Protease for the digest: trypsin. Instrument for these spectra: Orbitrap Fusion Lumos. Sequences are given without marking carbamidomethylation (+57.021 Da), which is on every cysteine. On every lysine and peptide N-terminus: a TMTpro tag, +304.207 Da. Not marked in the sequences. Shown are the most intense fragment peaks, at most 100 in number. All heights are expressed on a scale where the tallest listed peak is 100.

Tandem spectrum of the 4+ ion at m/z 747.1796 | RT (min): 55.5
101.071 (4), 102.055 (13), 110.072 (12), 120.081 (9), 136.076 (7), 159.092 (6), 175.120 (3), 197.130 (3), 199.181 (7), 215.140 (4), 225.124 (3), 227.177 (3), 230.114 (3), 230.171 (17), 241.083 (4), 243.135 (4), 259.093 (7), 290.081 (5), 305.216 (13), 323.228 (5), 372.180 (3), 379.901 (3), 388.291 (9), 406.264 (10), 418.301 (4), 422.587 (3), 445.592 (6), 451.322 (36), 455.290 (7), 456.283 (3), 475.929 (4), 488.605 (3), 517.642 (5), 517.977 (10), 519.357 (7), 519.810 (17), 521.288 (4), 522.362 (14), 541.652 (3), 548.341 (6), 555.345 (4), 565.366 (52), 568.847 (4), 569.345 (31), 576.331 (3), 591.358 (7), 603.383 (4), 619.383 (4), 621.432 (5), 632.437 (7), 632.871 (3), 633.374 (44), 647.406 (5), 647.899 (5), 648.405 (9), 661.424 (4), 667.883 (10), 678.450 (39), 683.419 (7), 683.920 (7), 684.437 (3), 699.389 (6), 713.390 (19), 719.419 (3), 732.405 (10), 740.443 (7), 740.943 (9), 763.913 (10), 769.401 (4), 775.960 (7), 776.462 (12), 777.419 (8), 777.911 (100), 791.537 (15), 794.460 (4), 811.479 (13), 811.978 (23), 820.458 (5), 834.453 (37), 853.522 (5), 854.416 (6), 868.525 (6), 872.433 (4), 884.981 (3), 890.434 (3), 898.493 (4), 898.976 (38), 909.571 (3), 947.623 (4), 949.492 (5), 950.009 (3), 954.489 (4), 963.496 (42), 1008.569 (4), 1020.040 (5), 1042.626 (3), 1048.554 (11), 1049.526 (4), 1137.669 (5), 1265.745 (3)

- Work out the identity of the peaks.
  451.322  y1 +K
565.366  y2 +N
678.450  y3 +I
791.537  y4 +I
947.623  y6 +GV
909.571  b3 +KGD
455.290  b3^2+
519.810  b4^2+ +E
569.345  b5^2+ +V
1265.745  b6 +Q
633.374  b6^2+
713.390  b7^2+ +C
777.911  b8^2+ +E
834.453  b9^2+ +I
898.976  b10^2+ +E
963.496  b11^2+ +E
1020.040  b12^2+ +L
1048.554  b13^2+ +G
548.341  y2-NH3
661.424  y3-NH3
769.401  b8-NH3^2+
954.489  b11-H2O^2+
199.181  II-CO internal
215.140  EI-CO internal
225.124  EI-H2O internal
227.177  II internal
241.083  EE-H2O internal
243.135  EI internal
259.093  EE internal
290.081  CE internal
372.180  EIE internal
101.071  imm(Q)
102.055  imm(E)
305.216  whole tag

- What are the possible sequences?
  KGDEVQCEIEELGVIINK (99%)

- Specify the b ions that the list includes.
  b3, b4, b5, b6, b7, b8, b9, b10, b11, b12 and b13.

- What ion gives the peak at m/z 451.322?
  Assignment for m/z 451.322: y1, i.e. the last residue (K), charge 1+.

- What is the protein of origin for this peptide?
  Oxaloacetate tautomerase Fahd2a, mitochondrial (Fahd2a, Q3TC72), residues 294 to 311.